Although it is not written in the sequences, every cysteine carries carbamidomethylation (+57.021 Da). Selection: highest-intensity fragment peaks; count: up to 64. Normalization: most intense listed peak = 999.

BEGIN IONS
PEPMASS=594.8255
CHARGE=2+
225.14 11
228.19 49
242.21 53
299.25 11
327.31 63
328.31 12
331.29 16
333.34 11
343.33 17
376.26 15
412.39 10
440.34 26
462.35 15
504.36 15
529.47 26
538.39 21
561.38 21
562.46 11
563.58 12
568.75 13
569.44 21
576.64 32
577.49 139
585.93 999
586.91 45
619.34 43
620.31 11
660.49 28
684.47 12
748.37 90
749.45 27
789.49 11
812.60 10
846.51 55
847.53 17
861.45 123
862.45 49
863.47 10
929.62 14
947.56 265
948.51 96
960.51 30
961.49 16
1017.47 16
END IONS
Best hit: LQTGEVVESVK
Estimated confidence: 99%
Molecular formula: C51H89N13O19; Error: -2.8 ppm; Explained intensity: 63%; Backbone bonds with an ion: 6 of 10; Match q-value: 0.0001; Neutral mass: 1187.636 Da; Stretches of unproven order: G4-E5, E8-K11
What each peak is: 462.35 = y(4) | 561.38 = y(5) | 660.49 = y(6) | 846.51 = y(8) | 947.56 = y(9) | 538.39 = y(10) 2+ | 242.21 = b(2) | 228.19 = y(2)-H2O | 585.93 = parent-H2O 2+ | 847.53 = y(8) isotope | 948.51 = y(9) isotope

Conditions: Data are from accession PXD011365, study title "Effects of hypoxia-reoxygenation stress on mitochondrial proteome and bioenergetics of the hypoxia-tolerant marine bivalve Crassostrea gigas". The sample analysed here came from Magallana gigas. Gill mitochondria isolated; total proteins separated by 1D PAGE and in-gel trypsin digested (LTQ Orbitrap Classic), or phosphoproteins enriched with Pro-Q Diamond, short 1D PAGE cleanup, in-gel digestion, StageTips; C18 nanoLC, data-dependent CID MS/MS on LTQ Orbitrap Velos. Conditions of this sample: material: gill mitochondria; extract: phosphoprotein-enriched mitochondrial proteins. The protein sample was treated with trypsin for digestion. Fragment m/z values are accurate only to about 0.5.